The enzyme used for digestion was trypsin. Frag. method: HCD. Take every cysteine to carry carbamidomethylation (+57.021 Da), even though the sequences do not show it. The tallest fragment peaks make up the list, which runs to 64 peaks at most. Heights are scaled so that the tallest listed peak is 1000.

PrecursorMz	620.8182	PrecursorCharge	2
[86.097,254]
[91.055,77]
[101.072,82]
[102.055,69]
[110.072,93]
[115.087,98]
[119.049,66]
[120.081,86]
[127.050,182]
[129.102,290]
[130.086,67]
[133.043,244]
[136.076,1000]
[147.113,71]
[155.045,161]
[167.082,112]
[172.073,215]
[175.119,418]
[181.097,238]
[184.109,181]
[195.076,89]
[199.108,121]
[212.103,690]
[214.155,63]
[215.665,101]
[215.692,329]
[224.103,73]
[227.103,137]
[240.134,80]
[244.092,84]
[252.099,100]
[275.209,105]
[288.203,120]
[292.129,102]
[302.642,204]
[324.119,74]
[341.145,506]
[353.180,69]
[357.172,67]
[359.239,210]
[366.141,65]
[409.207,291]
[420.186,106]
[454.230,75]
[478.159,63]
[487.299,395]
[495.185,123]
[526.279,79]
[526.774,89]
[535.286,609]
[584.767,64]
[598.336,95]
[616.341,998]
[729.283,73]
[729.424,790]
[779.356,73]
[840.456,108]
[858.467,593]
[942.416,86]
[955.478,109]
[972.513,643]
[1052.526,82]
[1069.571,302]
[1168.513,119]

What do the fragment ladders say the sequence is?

In neutral form, the 2+ precursor at m/z 620.8182 has a mass of 1239.622 Da.

y ions read from the C-terminal end; the starting point is water plus a proton (19.018):
y1 175.119: +156.101 = R
y2 288.203: +113.084 = L/I
y3 359.239: +71.036 = A
y4 487.299: +128.060 = Q
y5 616.341: +129.042 = E
y6 729.424: +113.083 = L/I
y7 858.467: +129.043 = E
y8 972.513: +114.046 = N
y9 1069.571: +97.058 = P
Interval from the last y ion to the full peptide (MH+): 171.06 = a gap consistent with G + N

What the steps support is [171.06 Da]PNELEQALR; they leave the rest open. L is written for L/I.

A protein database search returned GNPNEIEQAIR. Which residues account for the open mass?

171.06: GN, 171.064 by calculation
Total: 1239.621 Da calculated, 1239.622 Da from the precursor.

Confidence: near certain, 99%
Peak labels:
y1: 175.119
y2: 288.203
y3: 359.239
y4: 487.299
y5: 616.341
y6: 729.424
y7: 858.467
y8: 972.513
y9: 1069.571
y9(2+): 535.286
b2: 172.073
y5-H2O: 598.336
y7-H2O: 840.456
y8-NH3: 955.478
y9-H2O(2+): 526.279
y9-NH3(2+): 526.774
b2-NH3: 155.045
b3-NH3: 252.099
b4-NH3: 366.141
b5-NH3: 495.185
internal NP-CO: 184.109
internal NP: 212.103
internal NE: 244.092
internal PNE: 341.145
internal PNEI: 454.230
L/I immonium: 86.097
Q immonium: 101.072
E immonium: 102.055